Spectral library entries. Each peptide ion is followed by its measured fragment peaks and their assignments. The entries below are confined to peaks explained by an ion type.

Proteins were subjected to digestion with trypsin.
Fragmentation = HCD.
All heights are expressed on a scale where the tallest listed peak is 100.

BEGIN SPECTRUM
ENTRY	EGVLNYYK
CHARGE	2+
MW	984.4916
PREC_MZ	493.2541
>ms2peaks
> 700.367 → 100 = y_5
> 310.176 → 94 = y_2
> 587.283 → 93 = y_4
> 147.113 → 65 = y_1
> 473.240 → 58 = y_3
> 129.102 → 55 = y_1-H2O
> 136.076 → 49 = imm Y
> 228.135 → 49 = LN internal
> 169.061 → 39 = b_2-H2O
> 130.086 → 37 = y_1-NH3
> 570.256 → 34 = y_4-NH3
> 102.055 → 28 = a_1
> 250.119 → 28 = NY-CO internal
> 187.072 → 27 = b_2
> 391.198 → 27 = LNY internal
> 278.114 → 25 = NY internal
> 299.139 → 18 = YY-CO internal
> 441.177 → 18 = NYY internal
> 856.458 → 12 = y_7
> 292.166 → 11 = y_2-H2O
> 185.165 → 11 = VL-CO internal
> 683.342 → 11 = y_5-NH3
> 799.436 → 11 = y_6
> 658.320 → 9 = b_6-H2O
> 268.130 → 8 = b_3-H2O
> 381.214 → 8 = b_4-H2O
> 159.077 → 7 = a_2
> 286.140 → 7 = b_3
> 327.203 → 7 = VLN internal
> 495.256 → 6 = b_5-H2O
> 327.134 → 6 = YY internal
> 213.160 → 4 = VL internal
END SPECTRUM
Certainty: secure